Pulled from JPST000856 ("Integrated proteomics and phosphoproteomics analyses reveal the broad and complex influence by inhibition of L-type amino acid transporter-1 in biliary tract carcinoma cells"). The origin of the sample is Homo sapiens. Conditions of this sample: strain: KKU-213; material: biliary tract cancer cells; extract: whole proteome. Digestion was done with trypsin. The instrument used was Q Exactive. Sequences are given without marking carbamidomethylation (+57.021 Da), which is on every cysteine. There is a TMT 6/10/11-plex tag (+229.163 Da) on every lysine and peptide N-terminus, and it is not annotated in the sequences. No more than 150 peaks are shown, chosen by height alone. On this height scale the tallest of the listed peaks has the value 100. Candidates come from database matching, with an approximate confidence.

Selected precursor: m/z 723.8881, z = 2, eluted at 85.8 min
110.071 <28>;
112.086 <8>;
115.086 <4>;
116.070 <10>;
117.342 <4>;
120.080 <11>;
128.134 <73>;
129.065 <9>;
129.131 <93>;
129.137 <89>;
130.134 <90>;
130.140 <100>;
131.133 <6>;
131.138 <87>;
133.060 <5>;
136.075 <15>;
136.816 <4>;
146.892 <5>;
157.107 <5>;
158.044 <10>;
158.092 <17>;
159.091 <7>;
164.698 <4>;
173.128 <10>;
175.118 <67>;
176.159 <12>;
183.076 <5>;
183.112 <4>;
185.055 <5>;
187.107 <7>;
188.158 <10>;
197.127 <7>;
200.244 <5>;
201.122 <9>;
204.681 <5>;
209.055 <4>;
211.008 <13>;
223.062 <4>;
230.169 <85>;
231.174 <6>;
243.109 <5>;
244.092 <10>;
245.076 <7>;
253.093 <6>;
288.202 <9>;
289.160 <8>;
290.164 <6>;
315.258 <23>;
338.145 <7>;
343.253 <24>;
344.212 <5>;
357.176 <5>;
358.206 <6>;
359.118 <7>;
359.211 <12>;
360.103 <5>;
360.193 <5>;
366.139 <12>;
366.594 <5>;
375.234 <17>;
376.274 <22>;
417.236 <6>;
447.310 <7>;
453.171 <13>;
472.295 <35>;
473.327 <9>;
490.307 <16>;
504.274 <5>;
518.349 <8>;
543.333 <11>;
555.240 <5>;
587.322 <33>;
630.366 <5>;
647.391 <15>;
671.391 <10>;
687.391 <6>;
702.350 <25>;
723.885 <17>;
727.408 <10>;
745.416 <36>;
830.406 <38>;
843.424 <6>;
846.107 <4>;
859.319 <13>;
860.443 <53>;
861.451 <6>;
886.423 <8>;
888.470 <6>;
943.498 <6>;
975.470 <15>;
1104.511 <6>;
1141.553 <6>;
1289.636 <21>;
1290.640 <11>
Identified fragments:
130.14,tag reporter
129.13,tag reporter
130.13,tag reporter
129.14,tag reporter
131.14,tag reporter
230.17,tag ion
128.13,tag reporter
175.12,y1
860.44,y7
830.41,b5
745.42,y6
472.30,b2
587.32,b3
702.35,b4
343.25,b1
315.26,a1
723.89,p++
158.09,y1-NH3
375.23,y3
975.47,y8
727.41,y6-H2O
173.13,SL-CO internal
244.09,DQ internal
288.20,y2
201.12,SL internal
112.09,Imm-R-NH3
245.08,EN(deam) internal
359.12,N(deam)DQ internal
131.13,tag reporter
1104.51,y9
843.42,y7-NH3
861.45,y7 isotope
943.50,b6
231.17,tag ion isotope
1141.55,b8-H2O
358.21,y3-NH3
504.27,y4
357.18,DQI internal
360.10,EN(deam)D internal
157.11,y1-H2O
183.11,SL-H2O internal
Best match: LEN(deam)DQIESLR (confidence 0.99)
Elemental formula: C58[13C]4H104N15[15N]O23
Calculated mass: 1445.7565 Da
Protein: Methionine--tRNA ligase, cytoplasmic (MARS1, P56192)
Protein positions: 805-814
Protein's organism: Homo sapiens
Observed mass: 1445.762 Da
Order not shown by the fragments: none